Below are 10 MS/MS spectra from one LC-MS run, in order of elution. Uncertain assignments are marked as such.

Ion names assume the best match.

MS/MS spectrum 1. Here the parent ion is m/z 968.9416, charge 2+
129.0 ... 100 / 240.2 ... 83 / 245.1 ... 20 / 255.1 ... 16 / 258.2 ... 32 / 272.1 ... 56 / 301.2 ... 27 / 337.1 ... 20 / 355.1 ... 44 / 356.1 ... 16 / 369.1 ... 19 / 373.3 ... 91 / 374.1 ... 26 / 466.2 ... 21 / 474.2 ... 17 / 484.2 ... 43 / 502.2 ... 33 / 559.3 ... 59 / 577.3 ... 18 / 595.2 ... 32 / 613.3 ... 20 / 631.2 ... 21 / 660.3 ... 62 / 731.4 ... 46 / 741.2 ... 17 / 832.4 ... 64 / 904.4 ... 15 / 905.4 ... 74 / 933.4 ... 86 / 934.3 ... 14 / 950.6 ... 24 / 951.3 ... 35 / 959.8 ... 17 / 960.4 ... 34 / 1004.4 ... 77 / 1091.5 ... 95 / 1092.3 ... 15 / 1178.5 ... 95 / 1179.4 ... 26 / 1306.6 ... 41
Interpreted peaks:
ion	m/z
b2-H2O	240.2
y2-NH3	255.1
b2	258.2
y2	272.1
b3-H2O	355.1
y3	373.3
a4	474.2
b4-H2O	484.2
b4 or y4	502.2
y5	559.3
b5-H2O	613.3
b5	631.2
y6	660.3
y7	731.4
b6-H2O	741.2
y8	832.4
y17 2+	904.4
y9	933.4
y9 M+1	934.3
precursor-H2O 2+	959.8
y10	1004.4
y11	1091.5
y11 M+1	1092.3
y12	1178.5
y12 M+1	1179.4
y13	1306.6
Likeliest peptide: EKDEQ[+0.9840]QSSATTATGETPR - favoured, 80%

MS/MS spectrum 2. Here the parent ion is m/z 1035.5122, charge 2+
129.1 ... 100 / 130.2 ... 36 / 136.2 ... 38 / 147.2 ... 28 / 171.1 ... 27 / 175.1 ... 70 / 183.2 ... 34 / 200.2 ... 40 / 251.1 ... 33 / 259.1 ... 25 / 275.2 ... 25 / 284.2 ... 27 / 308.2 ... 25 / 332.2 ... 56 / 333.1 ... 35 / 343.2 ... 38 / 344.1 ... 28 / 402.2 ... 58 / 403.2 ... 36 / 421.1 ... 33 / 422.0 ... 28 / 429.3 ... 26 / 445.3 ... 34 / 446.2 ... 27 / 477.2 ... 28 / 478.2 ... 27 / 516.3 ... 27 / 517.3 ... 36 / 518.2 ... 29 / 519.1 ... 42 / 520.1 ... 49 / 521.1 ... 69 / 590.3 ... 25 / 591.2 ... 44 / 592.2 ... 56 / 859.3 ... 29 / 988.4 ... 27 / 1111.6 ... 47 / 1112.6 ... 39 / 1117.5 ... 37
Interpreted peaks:
ion	m/z
imm Y	136.2
y1	175.1
a2	200.2
b3	343.2
y3	402.2
y4	517.3
y7	859.3
y8	988.4
Likeliest peptide: KVDYSTFLQEVNQ[+0.9840]DQVR - uncertain, 45% or KVDYSTFLQEVNQDQ[+0.9840]VR - outside chance, 25% or KVDYSTFLQEVN[+0.9840]QDQVR - outside chance, 15%

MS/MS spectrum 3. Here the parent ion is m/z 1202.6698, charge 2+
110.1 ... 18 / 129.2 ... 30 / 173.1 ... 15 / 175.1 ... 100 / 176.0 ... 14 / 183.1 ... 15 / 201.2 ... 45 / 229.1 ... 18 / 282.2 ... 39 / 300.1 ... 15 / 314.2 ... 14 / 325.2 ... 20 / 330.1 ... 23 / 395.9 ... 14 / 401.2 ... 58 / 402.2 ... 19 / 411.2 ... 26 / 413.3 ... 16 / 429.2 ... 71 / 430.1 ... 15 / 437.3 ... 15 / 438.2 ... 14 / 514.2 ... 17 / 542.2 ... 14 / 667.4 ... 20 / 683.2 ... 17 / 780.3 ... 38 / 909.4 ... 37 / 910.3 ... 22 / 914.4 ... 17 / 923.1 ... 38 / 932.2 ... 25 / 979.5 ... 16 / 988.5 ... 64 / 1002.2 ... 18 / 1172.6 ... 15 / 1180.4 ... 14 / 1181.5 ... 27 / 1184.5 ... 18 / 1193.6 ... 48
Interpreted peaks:
ion	m/z
imm H	110.1
a2	173.1
y1	175.1
b2-H2O	183.1
b2	201.2
b3-H2O	282.2
b3	300.1
y3	401.2
y3 M+1	402.2
b4-H2O	411.2
b4	429.2
b4 M+1	430.1
a5	514.2
b5	542.2
y5	667.4
y6	780.3
y7	909.4
y7 M+1	910.3
y16 2+	988.5
b17 2+	1002.2
Likeliest peptide: VTVEIPVKELDRDEIHELIR at M+1 - secure, 99%
Calculated monoisotopic mass: 2402.3169 Da
Matched intensity: 62%
Stretches of unproven order: V1-T2, P6-D13, H16-E17

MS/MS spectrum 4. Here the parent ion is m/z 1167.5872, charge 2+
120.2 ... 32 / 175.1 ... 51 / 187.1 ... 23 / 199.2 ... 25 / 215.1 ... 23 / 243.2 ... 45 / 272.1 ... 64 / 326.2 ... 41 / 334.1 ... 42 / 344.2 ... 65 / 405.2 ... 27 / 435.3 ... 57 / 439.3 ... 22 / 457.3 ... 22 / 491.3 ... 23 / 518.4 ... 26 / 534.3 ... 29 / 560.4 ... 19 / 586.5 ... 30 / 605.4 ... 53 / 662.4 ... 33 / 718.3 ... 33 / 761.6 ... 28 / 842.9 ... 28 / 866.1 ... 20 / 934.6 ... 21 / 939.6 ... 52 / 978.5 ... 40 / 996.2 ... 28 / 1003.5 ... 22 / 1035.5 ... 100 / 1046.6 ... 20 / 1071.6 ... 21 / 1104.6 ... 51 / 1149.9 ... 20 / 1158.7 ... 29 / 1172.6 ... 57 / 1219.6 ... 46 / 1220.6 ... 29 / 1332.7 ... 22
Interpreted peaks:
ion	m/z
imm F	120.2
y1	175.1
a2	215.1
b2	243.2
b3-H2O	326.2
b3	344.2
b4-H2O	439.3
b4	457.3
y4	518.4
y5	605.4
y6	718.3
y15 2+	866.1
b8	934.6
y16 2+	939.6
y8	978.5
y17 2+	996.2
y9	1035.5
y18 2+	1046.6
b19-H2O 2+	1071.6
precursor-H2O 2+	1158.7
y10	1172.6
Likeliest peptide: IETLFTNDLDHGPYISE[+14.0157]TVR - probable, 85%
Calculated monoisotopic mass: 2333.1539 Da
Mass error: +2.5 ppm
Matched intensity: 57%
Stretches of unproven order: I1-E2, T6-D8, L9-D10, P13-Y14, E17-V19

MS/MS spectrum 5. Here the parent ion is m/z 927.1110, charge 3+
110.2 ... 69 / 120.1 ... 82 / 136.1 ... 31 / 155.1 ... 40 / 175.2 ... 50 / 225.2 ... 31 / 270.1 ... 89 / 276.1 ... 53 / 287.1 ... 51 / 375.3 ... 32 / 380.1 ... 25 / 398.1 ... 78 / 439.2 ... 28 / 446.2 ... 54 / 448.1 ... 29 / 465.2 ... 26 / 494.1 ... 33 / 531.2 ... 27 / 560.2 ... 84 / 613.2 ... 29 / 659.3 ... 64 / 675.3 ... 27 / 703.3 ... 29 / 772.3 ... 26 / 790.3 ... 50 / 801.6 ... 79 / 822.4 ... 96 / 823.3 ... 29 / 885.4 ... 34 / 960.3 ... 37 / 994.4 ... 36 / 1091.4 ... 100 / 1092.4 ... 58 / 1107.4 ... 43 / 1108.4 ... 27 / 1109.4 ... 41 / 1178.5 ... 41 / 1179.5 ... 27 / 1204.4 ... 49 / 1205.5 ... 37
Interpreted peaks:
ion	m/z
imm H	110.2
imm F	120.1
imm Y	136.1
y1	175.2
y2	276.1
y3	375.3
y4	446.2
y5	560.2
y6	659.3
a6	675.3
b6	703.3
b7-H2O	772.3
b7	790.3
y15 2+	801.6
y7	822.4
y7 M+1	823.3
b9	960.3
y9	994.4
y10	1091.4
y10 M+1	1092.4
b10 or y21 2+	1107.4
b11	1178.5
b11 M+1	1179.5
y11	1204.4
y11 M+1	1205.5
Likeliest peptide: FDGFVHSIGFAPGDQLD[-18.0106]GDYVNAVTR - uncertain, 50% or FDGFVHSIGFAPGD[-18.0106]QLDGDYVNAVTR - outside chance, 30%

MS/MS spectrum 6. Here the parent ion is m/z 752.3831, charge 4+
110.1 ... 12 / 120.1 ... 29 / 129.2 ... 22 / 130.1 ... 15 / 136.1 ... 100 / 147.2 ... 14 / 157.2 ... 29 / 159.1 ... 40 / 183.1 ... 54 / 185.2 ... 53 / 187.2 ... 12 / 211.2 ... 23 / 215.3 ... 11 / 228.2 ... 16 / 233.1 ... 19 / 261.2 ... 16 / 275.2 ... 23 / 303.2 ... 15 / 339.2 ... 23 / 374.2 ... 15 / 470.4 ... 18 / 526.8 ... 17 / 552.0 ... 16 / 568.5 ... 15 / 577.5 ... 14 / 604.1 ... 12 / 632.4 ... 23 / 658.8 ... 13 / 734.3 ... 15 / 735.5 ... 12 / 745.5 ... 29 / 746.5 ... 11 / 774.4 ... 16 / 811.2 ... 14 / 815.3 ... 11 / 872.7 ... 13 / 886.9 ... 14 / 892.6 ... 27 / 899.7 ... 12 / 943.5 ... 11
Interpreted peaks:
ion	m/z
imm H	110.1
imm F	120.1
y1-H2O	129.2
imm Y	136.1
y1	147.2
a2	157.2
imm W	159.1
b2	185.2
y2	275.2
y3	374.2
y5	632.4
y6	745.5
y6 M+1	746.5
y20 3+	774.4
y23 3+	886.9
y7	892.6
Likeliest peptide: IAYPIQYDNAHLTPEGSGWFIEEVKK at M+1 - probable, 90%
Calculated monoisotopic mass: 3004.4971 Da
Matched intensity: 54%
Stretches of unproven order: I1-A2, P4-Q6, Y7-W19

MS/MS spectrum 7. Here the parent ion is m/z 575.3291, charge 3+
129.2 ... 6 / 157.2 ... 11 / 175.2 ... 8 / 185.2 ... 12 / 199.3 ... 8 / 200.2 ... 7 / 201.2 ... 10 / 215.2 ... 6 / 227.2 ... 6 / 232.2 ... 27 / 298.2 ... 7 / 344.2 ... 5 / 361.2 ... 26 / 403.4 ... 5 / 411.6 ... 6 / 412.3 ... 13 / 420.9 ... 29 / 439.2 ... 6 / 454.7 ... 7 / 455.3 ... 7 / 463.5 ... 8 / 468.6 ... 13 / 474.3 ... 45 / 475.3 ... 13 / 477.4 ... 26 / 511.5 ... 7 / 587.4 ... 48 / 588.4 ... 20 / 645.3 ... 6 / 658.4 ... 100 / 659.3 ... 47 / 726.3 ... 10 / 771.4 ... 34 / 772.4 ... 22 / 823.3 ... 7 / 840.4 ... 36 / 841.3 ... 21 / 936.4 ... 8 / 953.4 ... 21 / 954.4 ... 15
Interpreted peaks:
ion	m/z
y1-H2O	157.2
y1	175.2
y2-NH3	215.2
y2	232.2
y3-NH3	344.2
y3	361.2
b8 2+	420.9
b4	439.2
y4	474.3
y4 M+1	475.3
b9 2+	477.4
y5	587.4
y5 M+1	588.4
y6	658.4
y6 M+1	659.3
b7	726.3
y7	771.4
y7 M+1	772.4
b8-NH3	823.3
b8	840.4
b8 M+1	841.3
b9	953.4
b9 M+1	954.4
Likeliest peptide: [+26.0157]-LKGNTGENLLALLEGR - favoured, 75%

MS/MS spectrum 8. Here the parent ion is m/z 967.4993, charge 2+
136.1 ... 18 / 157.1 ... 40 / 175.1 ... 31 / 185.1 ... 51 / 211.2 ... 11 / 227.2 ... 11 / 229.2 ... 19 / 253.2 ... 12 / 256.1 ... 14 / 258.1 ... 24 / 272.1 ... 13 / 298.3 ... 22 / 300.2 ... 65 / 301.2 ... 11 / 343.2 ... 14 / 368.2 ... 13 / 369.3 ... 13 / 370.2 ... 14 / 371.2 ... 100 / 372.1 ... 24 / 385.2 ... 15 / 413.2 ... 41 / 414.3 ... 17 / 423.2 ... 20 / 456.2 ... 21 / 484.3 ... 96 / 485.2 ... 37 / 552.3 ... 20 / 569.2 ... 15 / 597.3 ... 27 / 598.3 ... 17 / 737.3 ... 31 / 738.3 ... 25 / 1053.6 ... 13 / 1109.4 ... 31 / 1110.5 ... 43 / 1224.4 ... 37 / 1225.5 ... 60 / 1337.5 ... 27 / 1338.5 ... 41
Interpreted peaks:
ion	m/z
a2 or y1-H2O	157.1
y1	175.1
b2	185.1
b3	298.3
a4	385.2
b4	413.2
y3	423.2
a5	456.2
b5	484.3
b5 M+1	485.2
y4	552.3
b6	597.3
y6	738.3
y9 or a11	1053.6
y10	1110.5
y11	1224.4
y12	1337.5
Likeliest peptide: AIIDAILNGSLDN[+0.9840]AETFR - uncertain, 45% or AIIDAILN[+0.9840]GSLDNAETFR - uncertain, 45%

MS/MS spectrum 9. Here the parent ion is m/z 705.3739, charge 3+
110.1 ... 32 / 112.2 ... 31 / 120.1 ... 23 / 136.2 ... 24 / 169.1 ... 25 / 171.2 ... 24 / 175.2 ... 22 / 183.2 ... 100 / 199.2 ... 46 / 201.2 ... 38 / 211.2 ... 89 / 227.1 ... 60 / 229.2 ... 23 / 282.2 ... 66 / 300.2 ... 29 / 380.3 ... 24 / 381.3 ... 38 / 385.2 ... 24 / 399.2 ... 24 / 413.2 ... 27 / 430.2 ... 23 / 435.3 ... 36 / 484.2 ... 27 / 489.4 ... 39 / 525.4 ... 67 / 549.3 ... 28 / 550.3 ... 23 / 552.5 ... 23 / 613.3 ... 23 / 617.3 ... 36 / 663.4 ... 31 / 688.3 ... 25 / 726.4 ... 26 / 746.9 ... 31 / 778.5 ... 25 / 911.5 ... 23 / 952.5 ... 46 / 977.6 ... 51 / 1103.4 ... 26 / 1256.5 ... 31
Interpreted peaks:
ion	m/z
imm H	110.1
a1	112.2
imm F	120.1
imm Y	136.2
y1	175.2
a2	183.2
b2	211.2
b3	282.2
b7 2+	380.3
b4	381.3
b8 2+	430.2
y3	435.3
y4	550.3
y5	663.4
b13 2+	726.4
y12 2+	746.9
y6	778.5
y16 2+	952.5
y10	1256.5
Likeliest peptide: [+26.0157]-IAAVLQHVNSNYDIDLFR - probable, 85%
Calculated monoisotopic mass: 2113.0956 Da
Mass error: +2.0 ppm
Matched intensity: 51%
Stretches of unproven order: I1-A2, L5-Q6, N9-Y12, L16-F17

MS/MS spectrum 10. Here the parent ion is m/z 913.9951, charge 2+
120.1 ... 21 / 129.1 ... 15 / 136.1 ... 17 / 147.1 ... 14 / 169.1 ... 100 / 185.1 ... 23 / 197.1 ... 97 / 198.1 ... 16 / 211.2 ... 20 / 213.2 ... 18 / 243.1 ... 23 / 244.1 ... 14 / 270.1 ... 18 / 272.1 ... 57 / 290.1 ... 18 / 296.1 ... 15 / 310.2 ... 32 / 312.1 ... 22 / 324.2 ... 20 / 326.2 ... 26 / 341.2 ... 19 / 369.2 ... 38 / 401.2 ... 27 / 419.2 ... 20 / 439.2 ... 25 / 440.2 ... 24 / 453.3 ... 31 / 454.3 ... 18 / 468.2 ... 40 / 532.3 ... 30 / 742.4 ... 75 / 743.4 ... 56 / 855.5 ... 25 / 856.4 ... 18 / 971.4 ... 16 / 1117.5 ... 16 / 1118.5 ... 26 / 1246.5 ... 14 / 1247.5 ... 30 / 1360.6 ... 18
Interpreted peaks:
ion	m/z
imm F	120.1
a2 or y1-H2O	129.1
y1	147.1
b3	272.1
y2	290.1
a4	341.2
b4	369.2
y3-H2O	401.2
y3	419.2
b5	468.2
y4	532.3
y6	742.4
y7	855.5
y9	1117.5
y10	1246.5
Likeliest peptide: VGDPVIEFDLPLLEE[+14.0157]K - favoured, 80% or VGDPVIEFDLPLLE[+14.0157]EK - outside chance, 5%

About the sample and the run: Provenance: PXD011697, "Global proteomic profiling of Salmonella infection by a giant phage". Sample species: Salmonella phage SPN3US. Conditions of this sample: material: cells; medium: M9CA medium with glucose. Digestion protease: trypsin. The peptides were measured on Orbitrap Fusion Lumos. MS2 resolution: low (0.5 m/z tolerance).